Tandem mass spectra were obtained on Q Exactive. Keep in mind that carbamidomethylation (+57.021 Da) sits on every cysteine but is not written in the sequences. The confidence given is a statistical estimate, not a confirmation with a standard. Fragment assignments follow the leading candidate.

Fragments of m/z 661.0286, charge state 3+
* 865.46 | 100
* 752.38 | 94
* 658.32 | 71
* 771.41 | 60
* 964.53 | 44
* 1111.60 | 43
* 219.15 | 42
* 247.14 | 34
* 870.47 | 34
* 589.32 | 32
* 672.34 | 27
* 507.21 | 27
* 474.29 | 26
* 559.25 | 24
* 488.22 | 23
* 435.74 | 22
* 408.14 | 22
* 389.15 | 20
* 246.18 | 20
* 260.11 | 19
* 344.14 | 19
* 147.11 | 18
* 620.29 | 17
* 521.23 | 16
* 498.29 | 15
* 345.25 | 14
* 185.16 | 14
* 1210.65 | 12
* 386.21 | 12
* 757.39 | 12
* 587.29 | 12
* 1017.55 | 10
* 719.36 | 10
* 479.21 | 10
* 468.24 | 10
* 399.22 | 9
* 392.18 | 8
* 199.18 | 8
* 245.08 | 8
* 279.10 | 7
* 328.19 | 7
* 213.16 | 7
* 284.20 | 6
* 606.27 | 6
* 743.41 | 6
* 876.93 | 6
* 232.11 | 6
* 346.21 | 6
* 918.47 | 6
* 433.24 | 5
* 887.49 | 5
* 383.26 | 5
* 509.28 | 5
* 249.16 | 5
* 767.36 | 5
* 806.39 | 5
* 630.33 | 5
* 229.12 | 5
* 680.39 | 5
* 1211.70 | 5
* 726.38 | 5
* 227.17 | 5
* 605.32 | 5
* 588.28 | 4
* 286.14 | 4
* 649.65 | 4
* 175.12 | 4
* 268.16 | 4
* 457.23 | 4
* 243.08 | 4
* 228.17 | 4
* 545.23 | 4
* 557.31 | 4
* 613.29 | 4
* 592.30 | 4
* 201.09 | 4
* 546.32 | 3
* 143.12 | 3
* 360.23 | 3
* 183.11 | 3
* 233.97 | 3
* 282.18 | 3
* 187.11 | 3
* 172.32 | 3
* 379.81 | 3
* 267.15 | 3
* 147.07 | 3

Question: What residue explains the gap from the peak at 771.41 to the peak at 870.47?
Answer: The peaks are 99.06 apart, matching valine (V) with residue mass 99.07.

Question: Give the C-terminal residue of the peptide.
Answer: K (lysine).

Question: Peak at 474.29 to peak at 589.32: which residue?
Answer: They sit 115.03 apart, and that matches aspartate (D) (residue mass 115.03).

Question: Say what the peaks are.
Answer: y1 147.11, y2 246.18, y3 345.25, y4 474.29, y5 589.32, y6 752.38, y7 865.46, y7²⁺ 433.24, y8 964.53, y9 1111.60, b2 260.11, b4 488.22, b5 587.29, b6 658.32, b7 771.41, b8 870.47, b9 1017.55, y2-H2O 228.17, a2 232.11, a6 630.33, a7 743.41, int IV-CO 185.16, int IV 213.16, int VF-CO 219.15, int LD 229.12, int DE 245.08, int VF 247.14, int YD 279.10, int VAI 284.20, int DVA 286.14, int LDV 328.19, int DEV 344.14, int VFV 346.21, int IVF 360.23, int VAIV 383.26, int CLD 389.15, int IYD 392.18, int LDVA 399.22, int YDE 408.14, int YDEV 507.21, int IYDE 521.23

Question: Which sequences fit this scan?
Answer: {"VCLDVAIVFVIYDEVVK": "99%"}

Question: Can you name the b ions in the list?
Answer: b2, b4, b5, b6, b7, b8 and b9.

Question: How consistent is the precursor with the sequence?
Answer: The m/z calculates to 661.0287, so the error is -0.1 ppm.

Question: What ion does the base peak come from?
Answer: Peak m/z 865.46 -> y7: the last 7 residues (IYDEVVK), charge 1+.